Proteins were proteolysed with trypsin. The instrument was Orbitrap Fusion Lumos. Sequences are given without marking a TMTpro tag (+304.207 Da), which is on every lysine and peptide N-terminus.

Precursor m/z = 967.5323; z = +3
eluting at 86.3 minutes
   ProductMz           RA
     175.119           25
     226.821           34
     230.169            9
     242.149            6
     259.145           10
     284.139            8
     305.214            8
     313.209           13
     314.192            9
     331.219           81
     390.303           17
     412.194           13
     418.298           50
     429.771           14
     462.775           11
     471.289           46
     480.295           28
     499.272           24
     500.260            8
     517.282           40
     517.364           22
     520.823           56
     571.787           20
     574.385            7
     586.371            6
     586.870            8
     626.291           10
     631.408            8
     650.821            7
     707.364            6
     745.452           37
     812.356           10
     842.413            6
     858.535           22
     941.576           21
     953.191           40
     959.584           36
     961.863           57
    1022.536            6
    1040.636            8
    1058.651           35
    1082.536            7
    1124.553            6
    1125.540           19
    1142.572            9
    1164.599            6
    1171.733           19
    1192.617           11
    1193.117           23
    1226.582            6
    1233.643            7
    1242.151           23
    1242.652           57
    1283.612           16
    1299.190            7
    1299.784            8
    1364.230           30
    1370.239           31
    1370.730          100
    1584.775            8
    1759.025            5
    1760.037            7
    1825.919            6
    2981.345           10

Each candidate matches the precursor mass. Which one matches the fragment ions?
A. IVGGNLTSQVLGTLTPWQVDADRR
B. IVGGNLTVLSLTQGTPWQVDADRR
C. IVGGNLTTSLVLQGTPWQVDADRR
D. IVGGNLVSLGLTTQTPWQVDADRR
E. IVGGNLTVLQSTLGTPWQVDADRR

E, peptide IVGGNLTVLQSTLGTPWQVDADRR. Ion matches (b and y): 16 for A, 19 for B, 17 for C, 15 for D and 21 for E.

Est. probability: 99%
Peak labels:
- 175.12: y1
- 242.15: internal LQ
- 259.15: y4 2+
- 284.14: internal PW
- 305.21: intact tag
- 313.21: y2-H2O
- 314.19: y2-NH3
- 331.22: y2
- 390.30: a1
- 412.19: internal PWQ
- 418.30: b1
- 499.27: y4-H2O
- 500.26: y4-NH3
- 517.28: y4
- 517.36: b2
- 571.79: y9 2+
- 574.39: b3
- 626.29: internal PWQVD
- 631.41: b4
- 650.82: y11 2+
- 707.36: y12 2+
- 745.45: b5
- 842.41: y7-NH3
- 858.54: b6
- 941.58: b7-H2O
- 959.58: b7
- 961.86: precursor-NH3 3+
- 1040.64: b8-H2O
- 1058.65: b8
- 1124.55: y9-H2O
- 1125.54: y9-NH3
- 1142.57: y9
- 1171.73: b9
- 1192.62: y22 2+
- 1193.12: y22 2+ isotope
- 1226.58: y10-NH3
- 1233.64: y23-NH3 2+
- 1242.15: y23 2+
- 1242.65: y23 2+ isotope
- 1283.61: y11-NH3
- 1299.78: b10
- 1584.78: y14-NH3
- 1759.03: b15
- 1760.04: b15 isotope
- 1825.92: y16-NH3